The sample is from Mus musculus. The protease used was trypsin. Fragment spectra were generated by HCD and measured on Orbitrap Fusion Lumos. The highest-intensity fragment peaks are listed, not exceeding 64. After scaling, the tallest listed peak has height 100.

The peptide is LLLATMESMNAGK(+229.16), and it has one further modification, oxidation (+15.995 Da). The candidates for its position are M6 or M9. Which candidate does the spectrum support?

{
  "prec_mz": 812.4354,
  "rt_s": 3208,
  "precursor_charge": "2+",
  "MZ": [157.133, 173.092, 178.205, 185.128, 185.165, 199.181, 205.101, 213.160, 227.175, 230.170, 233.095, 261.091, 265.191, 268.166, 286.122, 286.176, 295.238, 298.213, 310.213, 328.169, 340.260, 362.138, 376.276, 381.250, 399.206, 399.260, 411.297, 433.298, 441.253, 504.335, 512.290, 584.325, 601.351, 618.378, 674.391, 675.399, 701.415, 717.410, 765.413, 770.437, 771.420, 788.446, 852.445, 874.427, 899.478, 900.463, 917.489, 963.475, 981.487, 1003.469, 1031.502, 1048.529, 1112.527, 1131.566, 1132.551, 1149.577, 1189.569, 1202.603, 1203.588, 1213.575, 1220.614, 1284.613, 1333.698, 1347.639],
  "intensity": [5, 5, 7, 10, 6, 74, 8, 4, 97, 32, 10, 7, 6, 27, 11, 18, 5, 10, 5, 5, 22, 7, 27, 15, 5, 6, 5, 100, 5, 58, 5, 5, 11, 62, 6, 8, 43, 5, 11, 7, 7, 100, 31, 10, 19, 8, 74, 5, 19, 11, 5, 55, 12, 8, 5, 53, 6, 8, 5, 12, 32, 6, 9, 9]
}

M9 is the modified position, so the peptide reads LLLATMESM(+15.99)NAGK(+229.16). It is M9, and not M6, that fits y5 at 765.413, y6 at 852.445 and y7 at 981.487.

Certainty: 0.99
Explained peaks: 376.276 is y1; 433.298 is y2; 504.335 is y3; 618.378 is y4; 765.413 is y5; 852.445 is y6; 981.487 is y7; 1112.527 is y8; 1213.575 is y9; 1284.613 is y10; 227.175 is b2; 340.260 is b3; 411.297 is b4; 601.351 is y4-NH3; 701.415 is y5-CH4SO; 788.446 is y6-CH4SO; 917.489 is y7-CH4SO; 963.475 is y7-H2O; 1048.529 is y8-CH4SO; 1149.577 is y9-CH4SO; 1220.614 is y10-CH4SO; 1333.698 is y11-CH4SO; 199.181 is a2; 157.133 is int(LA-CO); 173.092 is int(AT); 185.128 is int(LA); 205.101 is int(TM-CO); 233.095 is int(TM); 261.091 is int(ME); 268.166 is int(LAT-H2O); 286.176 is int(LAT); 298.213 is int(LLA); 362.138 is int(TME); 399.260 is int(LLAT); 230.170 is intact tag